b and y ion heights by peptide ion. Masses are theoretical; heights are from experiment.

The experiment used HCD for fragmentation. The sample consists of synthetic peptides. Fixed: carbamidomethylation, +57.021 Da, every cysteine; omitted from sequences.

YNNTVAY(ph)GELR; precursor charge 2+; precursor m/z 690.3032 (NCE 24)
175.1190 50 y1
278.1135 280 b2
288.2030 70 y2
392.1565 90 b3
444.2048 20 y7++
474.2671 130 y4
493.2041 170 b4
551.7501 70 y9++
592.2725 90 b5
608.7715 40 y10++
663.3097 20 b6
717.2968 240 y5
788.3339 999 y6
887.4023 549 y7
988.4500 250 y8
1102.4929 270 y9
1216.5358 30 y10

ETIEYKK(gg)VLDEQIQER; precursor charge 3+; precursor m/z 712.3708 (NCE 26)
175.1190 90 y1
231.0975 230 b2
273.1557 10 y4++
304.1616 110 y2
337.1850 20 y5++
344.1816 70 b3
401.7063 20 y6++
432.2201 390 y3
473.2242 90 b4
503.7638 10 b7++
515.7618 120 y8++
545.3042 450 y4
553.2980 70 b8++
565.2960 20 y9++
609.8401 50 b9++
636.2875 20 b5
667.3535 90 b10++
673.3628 370 y5
686.3650 90 y10++
731.8748 60 b11++
750.4125 330 y11++
764.3825 20 b6
795.9041 70 b12++
802.4053 480 y6
831.9441 569 y12++
852.4462 30 b13++
896.4654 769 y13++
916.4755 10 b14++
917.4323 999 y7
953.0074 559 y14++
980.9968 20 b15++
1003.5313 60 y15++
1006.5204 30 b7
1030.5164 599 y8
1105.5887 70 b8
1129.5848 100 y9
1218.6729 20 b9
1333.6998 20 b10
1371.7227 30 y10

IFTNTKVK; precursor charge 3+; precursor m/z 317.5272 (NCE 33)
147.1128 916 y1
246.1812 606 y2
374.2762 416 y3
475.3239 844 y4
589.3668 963 y5
690.4145 999 y6

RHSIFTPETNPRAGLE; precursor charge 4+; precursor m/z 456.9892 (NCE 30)
148.0604 559 y1
191.1033 20 b3++
247.6453 70 b4++
261.1445 40 y2
294.1673 70 b2
321.1795 200 b5++
321.6821 200 y6++
371.7034 410 b6++
378.7036 10 y7++
381.1993 120 b3
389.2031 30 y4
420.2298 60 b7++
484.7511 110 b8++
494.2834 350 b4
535.2749 30 b9++
542.2751 30 y10++
545.3042 40 y5
641.3518 330 b5
642.3569 999 y6
742.3995 480 b6
756.3999 110 y7
766.3912 20 y14++
782.9026 210 b14++
839.4523 20 b7
857.4476 50 y8
968.4948 40 b8

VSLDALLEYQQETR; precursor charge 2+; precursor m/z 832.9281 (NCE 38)
175.1190 290 y1
187.1077 310 b2
276.1666 500 y2
300.1918 40 b3
405.2092 120 y3
415.2187 130 b4
486.2558 90 b5
533.2678 200 y4
599.3399 30 b6
661.3264 220 y5
824.3897 719 y6
953.4323 859 y7
1066.5164 999 y8
1179.6005 420 y9
1250.6376 280 y10
1365.6644 240 y11
1478.7485 50 y12
1565.7805 40 y13

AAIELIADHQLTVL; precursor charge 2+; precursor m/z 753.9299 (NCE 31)
132.1019 190 y1
143.0815 140 b2
231.1703 689 y2
256.1656 539 b3
332.2180 70 y3
385.2082 999 b4
498.2922 809 b5
531.7825 150 b10++
588.3246 70 b11++
611.3763 250 b6
638.8484 130 b12++
682.4134 80 b7
688.3826 30 b13++
710.4196 60 y6
797.4404 50 b8
825.4465 60 y7
896.4836 180 y8
934.4993 160 b9
1009.5677 210 y9
1062.5579 569 b10
1122.6517 140 y10
1175.6418 529 b11
1251.6943 140 y11
1276.6896 420 b12
1375.7579 50 b13

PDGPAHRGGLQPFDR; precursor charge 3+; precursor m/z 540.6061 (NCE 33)
175.1190 220 y1
213.0870 130 b2
267.6372 40 y4++
270.1085 70 b3
423.2043 10 b9++
523.2805 50 y9++
534.2671 230 y4
543.7756 50 b11++
591.8100 100 y10++
592.3020 60 b12++
627.3286 110 y11++
662.3256 20 y5
675.8549 200 y12++
704.3657 999 y13++
761.8791 609 y14++
889.4526 70 y8

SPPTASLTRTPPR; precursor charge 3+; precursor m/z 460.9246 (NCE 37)
175.1190 110 y1
185.0921 100 b2
272.1717 10 y2
364.2141 10 y6++
369.2245 80 y3
464.2722 40 y8++
470.2722 50 y4
499.7907 100 y9++
550.3146 240 y10++
555.3011 40 b11++
598.8409 999 y11++
727.4210 30 y6

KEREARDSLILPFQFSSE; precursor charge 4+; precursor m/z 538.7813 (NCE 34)
148.0604 500 y1
235.0925 430 y2
322.1245 50 y3
362.5281 20 b9+++
400.2228 30 b10+++
437.9175 120 b11+++
443.2305 40 b7++
469.1929 10 y4
470.2684 130 b12+++
486.7465 20 b8++
519.2912 10 b13+++
543.2885 330 b4
561.9774 20 b14+++
599.8306 839 b10++
611.0002 20 b15+++
656.3726 999 b11++
704.8990 20 b12++
770.4268 10 b6
778.4332 310 b13++
841.3727 20 y7
842.4625 270 b14++

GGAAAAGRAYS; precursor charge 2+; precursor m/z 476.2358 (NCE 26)
106.0499 100 y1
115.0502 20 b2
186.0873 400 b3
257.1244 340 b4
269.1132 50 y2
306.6642 10 b8++
312.6586 20 y6++
328.1616 270 b5
342.1828 30 b9++
348.1772 40 y7++
383.6957 30 y8++
399.1987 100 b6
423.7145 50 b10++
447.7250 50 y10++
496.2514 20 y4
553.2729 609 y5
612.3212 40 b8
624.3100 979 y6
683.3583 170 b9
695.3471 999 y7
766.3842 300 y8
837.4213 40 y9
846.4217 90 b10

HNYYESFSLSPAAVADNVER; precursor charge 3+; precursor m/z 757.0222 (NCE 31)
175.1190 160 y1
252.1091 140 b2
304.1616 40 y2
397.6588 20 b6++
403.2299 20 y3
415.1725 100 b3
514.7090 80 b8++
517.2729 280 y4
521.2698 290 y10++
564.7858 50 y11++
578.2358 120 b4
614.7671 80 b10++
632.2998 220 y5
703.3369 649 y6
707.2784 240 b5
734.3306 20 b13++
794.3104 210 b6
802.4053 440 y7
873.4424 460 y8
941.3788 160 b7
944.4796 290 y9
983.4525 80 b18++
1028.4109 240 b8
1041.5323 999 y10
1128.5643 220 y11
1141.4949 80 b9
1228.5270 140 b10
1241.6484 30 y12

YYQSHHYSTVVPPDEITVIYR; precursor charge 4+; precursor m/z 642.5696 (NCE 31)
175.1190 160 y1
326.1949 20 y5++
327.1339 30 b2
338.1823 160 y2
451.2664 450 y3
490.2065 20 b7++
533.7225 30 b8++
550.3348 360 y4
553.2980 60 y9++
584.2463 110 b9++
601.8244 150 y10++
633.7805 290 b10++
651.3824 999 y5
683.3148 340 b11++
731.8411 40 b12++
764.4665 120 y6
816.3423 40 b6
837.8810 30 b14++
893.5091 70 y7
902.4023 90 b15++
979.4057 40 b7
1008.5360 140 y8
1105.5887 80 y9
1167.4854 30 b9
1202.6002 20 y20++
1266.5538 90 b10
1365.6222 450 b11

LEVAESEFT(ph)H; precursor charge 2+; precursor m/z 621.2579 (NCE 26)
156.0768 30 y1
243.1339 999 b2
337.0908 30 y2
342.2024 220 b3
413.2395 70 b4
450.6604 10 y7++
484.1592 30 y3
500.1946 90 y8++
542.2820 40 b5
564.7159 20 y9++
613.2018 30 y4
700.2338 250 y5
829.2764 190 y6
900.3135 559 y7
999.3819 599 y8
1128.4246 60 y9

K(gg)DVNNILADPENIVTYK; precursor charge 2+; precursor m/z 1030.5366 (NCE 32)
147.1128 100 y1
310.1761 150 y2
358.1721 140 b2
411.2238 310 y3
457.2405 270 b3
510.2922 260 y4
571.2834 100 b4
623.3763 80 y5
685.3264 140 b5
737.4192 100 y6
798.4105 260 b6
866.4618 80 y7
911.4945 120 b7
963.5146 999 y8
982.5316 50 b8
1078.5415 290 y9
1097.5586 110 b9
1149.5786 340 y10
1262.6627 450 y11
1375.7467 100 y12
1489.7897 70 y13
1603.8326 70 y14